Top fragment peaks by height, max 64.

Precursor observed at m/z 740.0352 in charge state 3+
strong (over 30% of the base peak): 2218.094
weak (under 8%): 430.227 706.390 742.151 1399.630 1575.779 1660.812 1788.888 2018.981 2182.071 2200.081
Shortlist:
1) LSTQQSC(cam)NTEHLIVFN(deam)GIR, weak, 55%
Neutral mass: 2217.084 Da
Ions assigned: 706.390 -> y6 | 1660.812 -> y14 | 1788.888 -> y15 +Q | 430.227 -> b4 | 1399.630 -> b12 | 2218.094 -> p

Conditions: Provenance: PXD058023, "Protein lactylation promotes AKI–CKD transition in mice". Taxonomy: Mus musculus. Sample conditions: material: kidney. The peptides come from proteins digested with trypsin. Spectra from timsTOF Pro. Note that fragments of known charge are reported as if singly charged.